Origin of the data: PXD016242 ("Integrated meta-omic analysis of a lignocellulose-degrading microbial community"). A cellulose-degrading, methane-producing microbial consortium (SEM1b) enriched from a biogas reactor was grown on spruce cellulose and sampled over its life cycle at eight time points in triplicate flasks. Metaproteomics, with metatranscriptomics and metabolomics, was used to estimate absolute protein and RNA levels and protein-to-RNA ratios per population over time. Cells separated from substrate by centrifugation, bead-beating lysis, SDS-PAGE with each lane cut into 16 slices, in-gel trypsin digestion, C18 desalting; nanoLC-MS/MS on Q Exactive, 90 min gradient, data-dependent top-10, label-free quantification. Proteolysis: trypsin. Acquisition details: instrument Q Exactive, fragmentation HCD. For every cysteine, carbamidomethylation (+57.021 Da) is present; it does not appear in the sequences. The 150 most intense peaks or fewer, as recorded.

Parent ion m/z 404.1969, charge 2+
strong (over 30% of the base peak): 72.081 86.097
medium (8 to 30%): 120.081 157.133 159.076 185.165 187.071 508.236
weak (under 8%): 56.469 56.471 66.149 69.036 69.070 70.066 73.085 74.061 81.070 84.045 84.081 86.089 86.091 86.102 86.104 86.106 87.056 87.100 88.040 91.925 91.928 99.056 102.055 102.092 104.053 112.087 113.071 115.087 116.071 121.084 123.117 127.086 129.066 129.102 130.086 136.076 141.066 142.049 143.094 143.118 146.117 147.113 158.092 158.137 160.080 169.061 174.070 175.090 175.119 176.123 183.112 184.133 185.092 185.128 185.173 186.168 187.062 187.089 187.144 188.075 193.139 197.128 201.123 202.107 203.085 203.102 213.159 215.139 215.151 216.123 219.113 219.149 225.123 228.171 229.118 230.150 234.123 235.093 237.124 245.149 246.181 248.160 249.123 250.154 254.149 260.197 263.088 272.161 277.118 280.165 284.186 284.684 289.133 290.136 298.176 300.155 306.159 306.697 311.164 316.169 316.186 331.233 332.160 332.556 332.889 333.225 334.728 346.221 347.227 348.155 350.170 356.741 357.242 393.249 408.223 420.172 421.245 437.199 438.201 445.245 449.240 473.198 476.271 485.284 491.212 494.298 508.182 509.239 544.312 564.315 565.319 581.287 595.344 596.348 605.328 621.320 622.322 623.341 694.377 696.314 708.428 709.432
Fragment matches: 86.097 L/I immonium, 88.040 a1, 104.053 M immonium, 112.087 R-NH3 immonium, 157.133 AI-CO internal, 158.092 y1-NH3, 158.137 AI-CO internal M+1, 159.076 a2, 160.080 a2 M+1, 169.061 b2-H2O, 175.090 AM-CO internal, 175.119 y1, 176.123 y1 M+1, 185.128 AI internal, 187.071 b2, 188.075 b2 M+1, 203.085 AM internal, 235.093 MM-CO internal, 263.088 MM internal, 272.161 a3, 289.133 y2-NH3, 290.136 y2-NH3 M+1, 300.155 b3, 306.159 y2, 311.164 y5++, 316.169 IAM internal, 420.172 y3-NH3, 437.199 y3, 438.201 y3 M+1, 491.212 y4-NH3, 508.236 y4, 509.239 y4 M+1, 621.320 y5, 622.322 y5 M+1
Leading candidate: DAIAMMR (99%)
Mass error: +1.7 ppm | Intensity explained: 56% | Bond coverage: 5 of 6 | Source protein: 5,10-methylenetetrahydromethanopterin reductase (mer, O27784) | Residues: 116-122 | Protein's organism: Methanothermobacter thermautotrophicus | Order not shown by the fragments: D1-A2